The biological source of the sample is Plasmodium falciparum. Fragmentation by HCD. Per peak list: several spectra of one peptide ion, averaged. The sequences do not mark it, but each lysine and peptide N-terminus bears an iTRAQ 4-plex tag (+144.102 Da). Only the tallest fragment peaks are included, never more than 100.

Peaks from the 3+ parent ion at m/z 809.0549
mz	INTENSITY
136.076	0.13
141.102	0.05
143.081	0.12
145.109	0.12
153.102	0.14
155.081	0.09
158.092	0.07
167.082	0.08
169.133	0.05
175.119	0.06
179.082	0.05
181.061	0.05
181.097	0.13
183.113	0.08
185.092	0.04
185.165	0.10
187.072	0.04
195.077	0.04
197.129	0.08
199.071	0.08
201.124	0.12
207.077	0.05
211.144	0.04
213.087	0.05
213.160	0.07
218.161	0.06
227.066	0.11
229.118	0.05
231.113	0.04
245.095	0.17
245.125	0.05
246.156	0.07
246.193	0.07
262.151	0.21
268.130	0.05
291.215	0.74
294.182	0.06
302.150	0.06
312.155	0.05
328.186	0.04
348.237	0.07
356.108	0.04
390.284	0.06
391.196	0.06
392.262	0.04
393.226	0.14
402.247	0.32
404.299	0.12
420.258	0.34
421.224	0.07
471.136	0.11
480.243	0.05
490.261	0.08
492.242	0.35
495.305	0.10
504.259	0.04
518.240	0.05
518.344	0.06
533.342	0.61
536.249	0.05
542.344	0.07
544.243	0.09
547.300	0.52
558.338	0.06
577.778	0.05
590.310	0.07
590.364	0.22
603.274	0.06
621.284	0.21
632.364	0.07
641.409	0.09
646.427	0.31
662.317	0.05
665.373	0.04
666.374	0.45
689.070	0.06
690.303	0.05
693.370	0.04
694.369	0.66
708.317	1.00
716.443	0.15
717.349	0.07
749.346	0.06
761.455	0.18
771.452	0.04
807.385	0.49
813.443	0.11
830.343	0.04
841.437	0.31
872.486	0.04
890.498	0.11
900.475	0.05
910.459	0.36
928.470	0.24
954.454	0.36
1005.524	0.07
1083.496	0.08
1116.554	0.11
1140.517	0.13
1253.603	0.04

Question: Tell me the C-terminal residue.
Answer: Arginine (R)

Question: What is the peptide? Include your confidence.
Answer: TFPGFFSPM(ox)LGEFVSETESR
Probability correct: 0.99

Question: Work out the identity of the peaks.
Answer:
y6 708.317
b5 694.369
b4 547.300
y7 807.385
a5 666.374
b7-H2O 910.459
y8 954.454
y4 492.242
b6 841.437
b7 928.470
y5 621.284
y2 262.151
int(PM(ox)) 245.095
b2 393.226
y10 1140.517
whole tag 145.109
a6 813.443
int(PG) 155.081
int(PM(ox)LGE) 544.243
int(SP-H2O) 167.082
y9 1083.496
b1 246.156
y1-NH3 158.092
y13-CH4SO^2+ 717.349
y13^2+ 749.346
y1 175.119
y5-H2O 603.274
a1 218.161
int(FPG) 302.150
y3 391.196
int(PGFFS) 536.249
y6-H2O 690.303
a7 900.475
y2-NH3 245.125
int(SP) 185.092
y11 1253.603
int(GE) 187.072

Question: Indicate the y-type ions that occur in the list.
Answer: y1, y2, y3, y4, y5, y6, y7, y8, y9, y10, y11 and y13.

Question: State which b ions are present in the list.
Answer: b1, b2, b4, b5, b6 and b7.

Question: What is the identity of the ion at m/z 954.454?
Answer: The peak at m/z 954.454 is assigned to y8, which represents the last 8 residues (FVSETESR), charge 1+.